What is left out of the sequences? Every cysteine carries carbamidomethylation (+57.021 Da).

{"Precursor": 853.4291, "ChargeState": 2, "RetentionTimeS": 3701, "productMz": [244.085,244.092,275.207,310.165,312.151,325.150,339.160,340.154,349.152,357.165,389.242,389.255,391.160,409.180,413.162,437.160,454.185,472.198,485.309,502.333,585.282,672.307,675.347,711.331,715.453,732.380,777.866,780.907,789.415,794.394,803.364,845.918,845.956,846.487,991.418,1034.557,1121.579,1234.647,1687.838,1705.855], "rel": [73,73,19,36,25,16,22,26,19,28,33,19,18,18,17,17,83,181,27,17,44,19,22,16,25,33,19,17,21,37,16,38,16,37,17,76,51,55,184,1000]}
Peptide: ENLDIAGM(ox)MNVLNKK
Estimated confidence: 0.95
Theoretical neutral mass: 1704.8539 Da | Backbone bonds with an ion: 9 of 14 | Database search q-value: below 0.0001 | Measured neutral mass: 1704.844 Da
Peak labels:
  244.092 b2
  275.207 y2
  339.160 b3-H2O
  340.154 b3-NH3
  389.255 y3
  454.185 b4-H2O
  472.198 b4
  485.309 y4-NH3
  502.333 y4
  585.282 b5
  675.347 y12 2+
  715.453 y6
  846.487 y7
  991.418 b9
  1121.579 y10
  1234.647 y11
  1705.855 precursor

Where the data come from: Peptides were generated by digestion with trypsin.